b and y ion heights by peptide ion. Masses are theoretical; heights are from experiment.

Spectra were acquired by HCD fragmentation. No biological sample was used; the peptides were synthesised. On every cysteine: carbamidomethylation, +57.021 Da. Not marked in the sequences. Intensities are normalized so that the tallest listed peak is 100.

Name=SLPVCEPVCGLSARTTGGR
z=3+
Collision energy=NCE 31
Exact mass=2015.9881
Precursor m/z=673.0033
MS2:
(175.119;2.00) = y1
(201.123;6.00) = b2
(298.176;4.00) = b3
(488.270;2.00) = y10++
(568.285;4.00) = y11++
(617.820;3.00) = y12++
(666.346;72.02) = y13++
(730.867;29.00) = y14++
(810.883;100.00) = y15++
(860.417;21.00) = y16++
(908.943;38.99) = y17++
//

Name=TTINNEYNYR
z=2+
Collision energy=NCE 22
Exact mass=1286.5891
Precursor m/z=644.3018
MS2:
(175.119;5.00) = y1
(203.103;45.00) = b2
(316.187;7.00) = b3
(338.182;16.00) = y2
(430.230;12.00) = b4
(452.225;21.00) = y3
(486.712;7.00) = y7++
(543.254;73.00) = y8++
(544.273;6.00) = b5
(593.778;13.00) = y9++
(615.289;48.00) = y4
(673.315;8.00) = b6
(744.331;24.00) = y5
(836.378;2.00) = b7
(858.374;38.99) = y6
(950.421;2.00) = b8
(972.417;100.00) = y7
(1085.501;43.99) = y8
(1113.485;2.00) = b9
(1186.549;1.00) = y9
//

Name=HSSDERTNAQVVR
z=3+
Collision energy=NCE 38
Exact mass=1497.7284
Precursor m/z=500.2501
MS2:
(175.119;37.01) = y1
(225.098;23.00) = b2
(274.187;7.00) = y2
(373.256;7.00) = y3
(427.157;9.00) = b4
(464.199;2.00) = b8++
(472.275;17.00) = y8++
(499.718;3.00) = b9++
(501.314;7.00) = y4
(536.797;98.00) = y9++
(563.747;9.00) = b10++
(572.352;11.00) = y5
(594.310;4.00) = y10++
(613.281;1.00) = b11++
(637.826;28.00) = y11++
(681.342;100.00) = y12++
(787.442;16.00) = y7
//